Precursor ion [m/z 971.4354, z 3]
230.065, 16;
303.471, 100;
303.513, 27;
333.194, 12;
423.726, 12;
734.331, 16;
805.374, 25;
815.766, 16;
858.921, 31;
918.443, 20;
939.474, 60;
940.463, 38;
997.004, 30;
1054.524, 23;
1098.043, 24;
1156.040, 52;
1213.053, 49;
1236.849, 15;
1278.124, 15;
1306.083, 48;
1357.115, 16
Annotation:
734.331  y6
805.374  y7
918.443  y8
858.921  y15 2+
940.463  y16 2+
997.004  y17 2+
1054.524  y18 2+
1098.043  y19 2+
1213.053  y21 2+
1306.083  y23 2+
Top candidate: EATGEDDSDLYLEEREAALAEEQSNK - 90%
Modified residues: none | Theoretical neutral mass: 2911.2843 Da | Error: +0.0 ppm | Intensity explained: 47% | Cleavages seen: 10 of 25 | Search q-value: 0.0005 | From protein: Exportin-1 (emb, Q9TVM2) | Protein positions: 1015-1040 | Species: Drosophila melanogaster

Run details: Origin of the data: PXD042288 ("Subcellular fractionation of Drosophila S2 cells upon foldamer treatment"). The sample was obtained from Drosophila melanogaster. Conditions of this sample: material: cultured cells; medium: Schneider's Drosophila medium; time: 48 h. Proteins were digested with trypsin. MS/MS on Q Exactive HF, fragmentation by HCD.